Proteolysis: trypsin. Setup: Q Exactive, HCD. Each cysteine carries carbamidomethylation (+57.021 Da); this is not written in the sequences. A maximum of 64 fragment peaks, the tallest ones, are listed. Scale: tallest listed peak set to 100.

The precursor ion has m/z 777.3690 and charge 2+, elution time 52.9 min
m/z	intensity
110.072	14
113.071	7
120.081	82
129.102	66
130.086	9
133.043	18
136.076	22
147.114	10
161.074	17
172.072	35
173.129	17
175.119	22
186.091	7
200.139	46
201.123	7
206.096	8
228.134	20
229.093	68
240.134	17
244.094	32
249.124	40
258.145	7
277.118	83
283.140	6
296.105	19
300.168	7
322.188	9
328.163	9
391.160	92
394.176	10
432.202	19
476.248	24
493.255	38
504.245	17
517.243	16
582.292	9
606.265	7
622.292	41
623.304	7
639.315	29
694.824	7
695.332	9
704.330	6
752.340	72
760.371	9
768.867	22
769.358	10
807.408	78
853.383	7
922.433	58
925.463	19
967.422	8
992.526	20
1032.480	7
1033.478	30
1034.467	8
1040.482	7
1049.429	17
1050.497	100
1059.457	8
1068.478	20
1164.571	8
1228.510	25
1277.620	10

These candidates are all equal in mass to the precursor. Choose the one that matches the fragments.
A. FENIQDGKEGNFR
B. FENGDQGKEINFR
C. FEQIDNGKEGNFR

The answer is A, FENIQDGKEGNFR. Count the b and y ions that match: 13 for A, 7 for B and 8 for C.

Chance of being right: 0.99
Identified fragments:
y1: 175.119
y2: 322.188
y4: 493.255
y5: 622.292
y7: 807.408
y8: 922.433
y9: 1050.497
y10(2+): 582.292
y11: 1277.620
y11(2+): 639.315
b2: 277.118
b3: 391.160
b4: 504.245
y9-18: 1032.480
y9-17: 1033.478
y9-17(2+): 517.243
y12-18(2+): 694.824
a2: 249.124
a4: 476.248
int(NI-28): 200.139
int(NI): 228.134
int(KE-18): 240.134
int(EN): 244.094
int(KE): 258.145
Imm-F: 120.081
Probably co-isolated: NGGVCTNTPGGFSCK/2 at m/z 778.33, with y1 147.114, b2 172.072, b3 229.093, b4 328.163, y3 394.176, y7 752.340, y8 853.383, y10 1068.478, y11 1228.510